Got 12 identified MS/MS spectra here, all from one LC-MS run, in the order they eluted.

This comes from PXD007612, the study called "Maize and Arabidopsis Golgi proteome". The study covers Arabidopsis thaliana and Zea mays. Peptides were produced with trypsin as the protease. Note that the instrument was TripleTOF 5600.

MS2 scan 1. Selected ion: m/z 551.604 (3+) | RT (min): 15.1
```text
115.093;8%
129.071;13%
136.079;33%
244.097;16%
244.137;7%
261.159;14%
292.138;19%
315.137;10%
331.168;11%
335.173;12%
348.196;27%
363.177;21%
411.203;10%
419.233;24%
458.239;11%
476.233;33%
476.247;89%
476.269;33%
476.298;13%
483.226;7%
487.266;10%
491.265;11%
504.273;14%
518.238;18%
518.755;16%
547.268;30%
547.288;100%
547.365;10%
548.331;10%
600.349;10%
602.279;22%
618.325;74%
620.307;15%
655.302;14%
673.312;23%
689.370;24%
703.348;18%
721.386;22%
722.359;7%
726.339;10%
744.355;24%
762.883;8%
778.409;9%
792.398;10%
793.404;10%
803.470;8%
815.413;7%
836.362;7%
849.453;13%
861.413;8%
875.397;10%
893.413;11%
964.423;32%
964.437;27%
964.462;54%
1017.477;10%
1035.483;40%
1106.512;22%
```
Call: AGYAKETAGDAAAGASNK
Reliability: 99%
Fragment matches: 261.16 -> y2, 348.20 -> y3, 419.23 -> y4, 476.25 -> y5, 547.29 -> y6, 618.33 -> y7, 689.37 -> y8, 861.41 -> y10, 762.88 -> y16^2, 129.07 -> b2, 292.14 -> b3, 363.18 -> b4, 491.27 -> b5, 620.31 -> b6, 721.39 -> b7, 792.40 -> b8, 964.44 -> b10, 1035.48 -> b11, 518.24 -> b11^2, 1106.51 -> b12, 244.14 -> y2-NH3, 331.17 -> y3-NH3, 458.24 -> y5-H2O, 602.28 -> b6-H2O, 703.35 -> b7-H2O, 1017.48 -> b11-H2O, 335.17 -> a4, 244.10 -> internal-AGD, 315.14 -> internal-AGDA, 136.08 -> imm. Y, 793.40 -> b8+i

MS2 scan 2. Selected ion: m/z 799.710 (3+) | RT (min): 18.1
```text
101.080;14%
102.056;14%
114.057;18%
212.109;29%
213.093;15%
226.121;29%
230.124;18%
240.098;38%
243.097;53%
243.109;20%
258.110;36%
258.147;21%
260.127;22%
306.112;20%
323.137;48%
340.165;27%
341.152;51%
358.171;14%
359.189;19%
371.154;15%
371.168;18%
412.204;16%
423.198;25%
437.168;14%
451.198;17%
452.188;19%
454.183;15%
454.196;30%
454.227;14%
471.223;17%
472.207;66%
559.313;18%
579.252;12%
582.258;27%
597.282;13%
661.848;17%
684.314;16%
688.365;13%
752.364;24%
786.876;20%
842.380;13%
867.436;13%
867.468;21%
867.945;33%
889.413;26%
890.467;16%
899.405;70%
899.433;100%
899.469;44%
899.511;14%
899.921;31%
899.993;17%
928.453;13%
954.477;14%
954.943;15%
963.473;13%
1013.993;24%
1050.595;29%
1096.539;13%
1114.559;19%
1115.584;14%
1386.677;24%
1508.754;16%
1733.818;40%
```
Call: [Acetyl]-AEQTQPQGEGGASPKHESLM[Oxidation]EK
Reliability: 99%
Fragment matches: 423.20 -> y3, 212.11 -> y3^2, 752.36 -> y6, 889.41 -> y7, 1114.56 -> y9, 1386.68 -> y13, 786.88 -> y15^2, 899.43 -> y17^2, 963.47 -> y18^2, 1013.99 -> y19^2, 114.06 -> b1, 243.10 -> b2, 371.15 -> b3, 472.21 -> b4, 1508.75 -> b15, 258.15 -> y2-H2O, 260.13 -> y4-NH3^2, 559.31 -> y5-CH4SO, 688.37 -> y6-CH4SO, 1096.54 -> y9-H2O, 842.38 -> y16-NH3^2, 867.44 -> y17-CH4SO^2, 954.48 -> y18-H2O^2, 954.94 -> y18-NH3^2, 454.20 -> b4-H2O, 582.26 -> b5-H2O, 340.17 -> internal-QTQ-H2O, 358.17 -> internal-QTQ, 102.06 -> imm. E, 899.92 -> y17^2+i

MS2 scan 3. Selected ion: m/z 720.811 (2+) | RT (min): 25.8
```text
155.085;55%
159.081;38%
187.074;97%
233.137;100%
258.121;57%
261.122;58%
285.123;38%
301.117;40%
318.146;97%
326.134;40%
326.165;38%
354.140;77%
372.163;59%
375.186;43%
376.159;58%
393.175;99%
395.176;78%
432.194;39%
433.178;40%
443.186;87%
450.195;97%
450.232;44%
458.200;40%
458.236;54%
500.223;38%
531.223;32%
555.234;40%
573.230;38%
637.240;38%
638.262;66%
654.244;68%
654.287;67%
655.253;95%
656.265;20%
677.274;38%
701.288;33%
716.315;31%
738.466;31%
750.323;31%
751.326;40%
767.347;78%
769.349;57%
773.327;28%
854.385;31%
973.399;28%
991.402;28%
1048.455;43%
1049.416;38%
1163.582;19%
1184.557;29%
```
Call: DAAGGAGSSIGM[Oxidation]GPYN
Reliability: 99%
Fragment matches: 393.18 -> y3, 450.20 -> y4, 654.24 -> y6, 767.35 -> y7, 854.39 -> y8, 187.07 -> b2, 258.12 -> b3, 372.16 -> b5, 443.19 -> b6, 500.22 -> b7, 991.40 -> b12, 1048.46 -> b13, 376.16 -> y3-NH3, 432.19 -> y4-H2O, 433.18 -> y4-NH3, 637.24 -> y6-NH3, 750.32 -> y7-NH3, 354.14 -> b5-H2O, 656.27 -> b9-H2O, 769.35 -> b10-H2O, 973.40 -> b12-H2O, 159.08 -> a2, 155.09 -> internal-GP, 261.12 -> internal-PY, 318.15 -> internal-IGM[Oxidation]

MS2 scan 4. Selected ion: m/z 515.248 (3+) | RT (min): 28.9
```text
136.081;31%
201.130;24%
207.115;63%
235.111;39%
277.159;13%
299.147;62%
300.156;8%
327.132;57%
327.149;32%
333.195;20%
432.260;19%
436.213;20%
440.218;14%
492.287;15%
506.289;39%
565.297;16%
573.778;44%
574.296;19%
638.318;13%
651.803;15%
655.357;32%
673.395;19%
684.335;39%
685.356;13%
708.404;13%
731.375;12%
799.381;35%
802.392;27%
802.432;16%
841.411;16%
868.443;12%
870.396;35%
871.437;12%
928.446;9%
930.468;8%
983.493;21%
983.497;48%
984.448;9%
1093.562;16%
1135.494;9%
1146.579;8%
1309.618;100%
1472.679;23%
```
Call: AYYYLADHDVASR
Reliability: 99%
Fragment matches: 333.20 -> y3, 432.26 -> y4, 684.34 -> y6, 799.38 -> y7, 870.40 -> y8, 983.49 -> y9, 1146.58 -> y10, 573.78 -> y10^2, 1309.62 -> y11, 1472.68 -> y12, 235.11 -> b2, 207.12 -> a2, 277.16 -> internal-YL, 300.16 -> internal-LAD, 327.13 -> internal-YY, 440.22 -> internal-YYL

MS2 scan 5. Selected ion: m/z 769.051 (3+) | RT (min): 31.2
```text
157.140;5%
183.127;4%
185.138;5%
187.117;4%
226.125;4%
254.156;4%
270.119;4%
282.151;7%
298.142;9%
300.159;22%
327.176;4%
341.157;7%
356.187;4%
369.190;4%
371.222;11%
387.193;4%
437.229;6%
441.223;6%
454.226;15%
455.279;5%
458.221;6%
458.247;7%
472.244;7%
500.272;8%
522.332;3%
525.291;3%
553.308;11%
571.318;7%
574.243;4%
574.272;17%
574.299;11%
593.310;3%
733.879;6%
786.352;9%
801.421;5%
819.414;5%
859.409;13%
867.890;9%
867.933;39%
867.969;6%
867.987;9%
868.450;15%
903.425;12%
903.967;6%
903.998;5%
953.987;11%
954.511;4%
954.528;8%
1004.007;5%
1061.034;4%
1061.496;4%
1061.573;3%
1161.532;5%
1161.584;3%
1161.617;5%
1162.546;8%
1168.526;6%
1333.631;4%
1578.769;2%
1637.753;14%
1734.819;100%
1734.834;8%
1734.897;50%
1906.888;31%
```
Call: ALDVTAPGGGPLAGGERPDGGNGGGR
Reliability: 90%
Fragment matches: 574.27 -> y7, 786.35 -> y9, 733.88 -> y16^2, 1637.75 -> y19, 819.41 -> y19^2, 1734.82 -> y20, 867.93 -> y20^2, 903.43 -> y21^2, 1906.89 -> y22, 953.99 -> y22^2, 1061.03 -> y24^2, 300.16 -> b3, 500.27 -> b5, 571.32 -> b6, 1168.53 -> y13-NH3, 859.41 -> y20-NH3^2, 282.15 -> b3-H2O, 553.31 -> b6-H2O, 157.14 -> a2, 226.13 -> internal-APG, 369.19 -> internal-RPD, 387.19 -> internal-DVTA

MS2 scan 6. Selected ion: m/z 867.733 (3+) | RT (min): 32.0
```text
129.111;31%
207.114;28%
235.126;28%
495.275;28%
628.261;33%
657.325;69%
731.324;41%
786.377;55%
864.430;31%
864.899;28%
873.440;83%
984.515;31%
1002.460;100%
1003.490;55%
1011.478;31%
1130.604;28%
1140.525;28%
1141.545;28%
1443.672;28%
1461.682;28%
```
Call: AYGDRVTTFEDSEKESEYGYVR
Reliability: 90%
Fragment matches: 657.33 -> y5, 786.38 -> y6, 873.44 -> y7, 1002.46 -> y8, 1461.68 -> y12, 731.32 -> y12^2, 864.43 -> b8, 1011.48 -> b9, 1140.53 -> b10, 628.26 -> b11^2, 864.90 -> b15^2, 1443.67 -> y12-H2O, 207.11 -> a2, 129.11 -> imm. R, 1141.55 -> b10+i

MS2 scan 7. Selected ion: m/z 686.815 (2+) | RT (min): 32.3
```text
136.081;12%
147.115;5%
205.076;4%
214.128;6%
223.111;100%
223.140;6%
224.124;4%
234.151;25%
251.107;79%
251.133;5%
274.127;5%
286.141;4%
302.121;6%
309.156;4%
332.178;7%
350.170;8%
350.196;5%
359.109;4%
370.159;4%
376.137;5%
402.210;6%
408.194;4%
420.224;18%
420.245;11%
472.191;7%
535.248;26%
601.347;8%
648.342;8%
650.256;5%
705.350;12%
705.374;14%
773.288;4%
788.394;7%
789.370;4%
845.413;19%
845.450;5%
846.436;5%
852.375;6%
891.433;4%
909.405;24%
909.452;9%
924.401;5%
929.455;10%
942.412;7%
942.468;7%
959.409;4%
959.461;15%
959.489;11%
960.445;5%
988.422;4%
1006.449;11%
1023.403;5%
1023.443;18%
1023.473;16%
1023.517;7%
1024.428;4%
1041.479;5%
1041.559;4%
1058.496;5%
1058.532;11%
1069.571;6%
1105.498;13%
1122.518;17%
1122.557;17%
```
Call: SYVNGM[Oxidation]GIDWSK
Reliability: 99%
Fragment matches: 147.12 -> y1, 234.15 -> y2, 420.22 -> y3, 535.25 -> y4, 648.34 -> y5, 705.35 -> y6, 852.38 -> y7, 909.41 -> y8, 1023.44 -> y9, 1122.52 -> y10, 251.11 -> b2, 350.17 -> b3, 402.21 -> y3-H2O, 788.39 -> y7-CH4SO, 845.41 -> y8-CH4SO, 891.43 -> y8-H2O, 959.46 -> y9-CH4SO, 1006.45 -> y9-NH3, 1058.53 -> y10-CH4SO, 1105.50 -> y10-NH3, 650.26 -> b6-H2O, 223.11 -> a2, 286.14 -> internal-GID

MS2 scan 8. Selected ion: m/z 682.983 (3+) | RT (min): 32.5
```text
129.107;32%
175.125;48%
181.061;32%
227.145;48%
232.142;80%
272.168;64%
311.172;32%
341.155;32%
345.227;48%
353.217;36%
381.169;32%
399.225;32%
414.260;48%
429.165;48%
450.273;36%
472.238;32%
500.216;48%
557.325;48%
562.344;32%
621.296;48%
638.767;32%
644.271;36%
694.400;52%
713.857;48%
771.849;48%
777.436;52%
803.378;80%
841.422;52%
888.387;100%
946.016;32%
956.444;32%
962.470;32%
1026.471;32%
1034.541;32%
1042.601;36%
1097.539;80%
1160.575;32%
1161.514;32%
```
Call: SALGLDDVDAANM[Oxidation]HM[Oxidation]EIGR
Reliability: 90%
Fragment matches: 175.13 -> y1, 232.14 -> y2, 345.23 -> y3, 621.30 -> y5, 1161.51 -> y10, 638.77 -> y11^2, 888.39 -> y16^2, 272.17 -> b3, 1026.47 -> y9-CH4SO, 311.17 -> b4-H2O, 399.23 -> internal-LGLD

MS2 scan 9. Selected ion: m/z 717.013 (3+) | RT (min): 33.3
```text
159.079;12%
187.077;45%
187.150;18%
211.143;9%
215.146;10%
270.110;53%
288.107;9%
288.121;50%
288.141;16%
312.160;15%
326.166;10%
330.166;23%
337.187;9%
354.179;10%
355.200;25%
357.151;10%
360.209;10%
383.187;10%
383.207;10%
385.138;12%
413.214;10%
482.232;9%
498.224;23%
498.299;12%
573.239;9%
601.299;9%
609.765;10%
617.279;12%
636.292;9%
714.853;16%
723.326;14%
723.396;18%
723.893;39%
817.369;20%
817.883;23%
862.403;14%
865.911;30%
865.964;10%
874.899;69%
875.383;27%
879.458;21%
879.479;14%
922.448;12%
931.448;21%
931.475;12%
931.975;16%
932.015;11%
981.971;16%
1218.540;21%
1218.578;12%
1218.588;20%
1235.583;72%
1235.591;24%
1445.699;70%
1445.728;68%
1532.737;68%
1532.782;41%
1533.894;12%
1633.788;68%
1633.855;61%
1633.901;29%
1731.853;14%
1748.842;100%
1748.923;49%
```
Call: GETLDTSPLPGSDSFEANRR
Reliability: 90%
Fragment matches: 879.46 -> y7, 1235.58 -> y11, 1445.70 -> y13, 1532.74 -> y14, 1633.79 -> y15, 817.37 -> y15^2, 1748.84 -> y16, 874.90 -> y16^2, 931.45 -> y17^2, 981.97 -> y18^2, 187.08 -> b2, 288.12 -> b3, 617.28 -> b6, 862.40 -> y7-NH3, 1218.54 -> y11-NH3, 609.77 -> y11-NH3^2, 714.85 -> y13-NH3^2, 1731.85 -> y16-NH3, 865.91 -> y16-H2O^2, 922.45 -> y17-H2O^2, 270.11 -> b3-H2O, 383.19 -> b4-H2O, 498.22 -> b5-H2O, 159.08 -> a2, 211.14 -> internal-PL, 312.16 -> internal-TLD-H2O, 330.17 -> internal-TLD, 355.20 -> internal-LPGS, 817.88 -> y15^2+i

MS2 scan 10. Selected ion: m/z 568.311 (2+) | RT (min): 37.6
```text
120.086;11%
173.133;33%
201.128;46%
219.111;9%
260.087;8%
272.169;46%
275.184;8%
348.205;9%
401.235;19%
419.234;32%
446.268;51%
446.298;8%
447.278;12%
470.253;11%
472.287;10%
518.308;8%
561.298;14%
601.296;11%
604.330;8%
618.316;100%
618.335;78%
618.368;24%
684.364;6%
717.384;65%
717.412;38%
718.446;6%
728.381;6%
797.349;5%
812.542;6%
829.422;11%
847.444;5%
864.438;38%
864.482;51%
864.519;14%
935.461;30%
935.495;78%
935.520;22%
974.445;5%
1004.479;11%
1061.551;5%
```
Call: SLAFVGDSLAR
Reliability: 99%
Fragment matches: 446.27 -> y4, 561.30 -> y5, 618.32 -> y6, 717.38 -> y7, 864.44 -> y8, 935.50 -> y9, 201.13 -> b2, 272.17 -> b3, 419.23 -> b4, 518.31 -> b5, 601.30 -> y6-NH3, 847.44 -> y8-NH3, 173.13 -> a2, 219.11 -> internal-AF, 260.09 -> internal-GDS, 447.28 -> y4+i

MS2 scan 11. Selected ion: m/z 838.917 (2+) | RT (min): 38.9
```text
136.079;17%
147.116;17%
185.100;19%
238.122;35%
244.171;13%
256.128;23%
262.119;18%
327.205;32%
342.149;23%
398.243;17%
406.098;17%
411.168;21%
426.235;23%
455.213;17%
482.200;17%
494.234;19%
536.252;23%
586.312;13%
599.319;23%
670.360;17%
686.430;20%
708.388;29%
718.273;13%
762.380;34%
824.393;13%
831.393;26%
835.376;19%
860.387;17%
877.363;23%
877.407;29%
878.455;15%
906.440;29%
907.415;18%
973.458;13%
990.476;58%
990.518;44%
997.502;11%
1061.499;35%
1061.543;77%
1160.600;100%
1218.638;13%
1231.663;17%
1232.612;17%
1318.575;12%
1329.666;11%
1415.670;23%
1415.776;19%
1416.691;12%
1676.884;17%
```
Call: FNPSAVAIDLNSGESR
Reliability: 99%
Fragment matches: 762.38 -> y7, 877.41 -> y8, 990.48 -> y9, 1061.54 -> y10, 1160.60 -> y11, 1231.66 -> y12, 1415.78 -> y14, 708.39 -> y14^2, 262.12 -> b2, 1415.67 -> b14, 860.39 -> y8-NH3, 973.46 -> y9-NH3, 342.15 -> b3-NH3, 238.12 -> internal-PSA-H2O, 256.13 -> internal-PSA, 426.24 -> internal-PSAVA, 1416.69 -> b14+i

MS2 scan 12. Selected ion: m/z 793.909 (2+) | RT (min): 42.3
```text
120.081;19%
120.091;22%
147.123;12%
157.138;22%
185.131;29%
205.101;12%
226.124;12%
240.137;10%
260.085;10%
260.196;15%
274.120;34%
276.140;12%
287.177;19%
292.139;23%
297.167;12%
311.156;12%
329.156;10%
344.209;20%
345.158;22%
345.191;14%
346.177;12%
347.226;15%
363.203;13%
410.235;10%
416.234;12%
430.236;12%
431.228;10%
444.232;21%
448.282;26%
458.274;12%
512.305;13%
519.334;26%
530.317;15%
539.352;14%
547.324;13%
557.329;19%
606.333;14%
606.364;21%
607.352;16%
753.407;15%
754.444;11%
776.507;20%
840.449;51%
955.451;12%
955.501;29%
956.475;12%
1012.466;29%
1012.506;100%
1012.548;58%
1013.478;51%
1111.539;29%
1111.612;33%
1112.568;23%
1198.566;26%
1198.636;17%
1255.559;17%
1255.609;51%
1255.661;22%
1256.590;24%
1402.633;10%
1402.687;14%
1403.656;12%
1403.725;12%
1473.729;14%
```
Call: LAFGSVGDSFSATSIK
Reliability: 99%
Fragment matches: 260.20 -> y2, 347.23 -> y3, 448.28 -> y4, 519.33 -> y5, 606.33 -> y6, 753.41 -> y7, 840.45 -> y8, 955.45 -> y9, 1012.51 -> y10, 1111.54 -> y11, 1198.57 -> y12, 1255.61 -> y13, 1402.69 -> y14, 1473.73 -> y15, 185.13 -> b2, 557.33 -> b6-H2O, 157.14 -> a2, 260.09 -> internal-GDS, 120.08 -> imm. F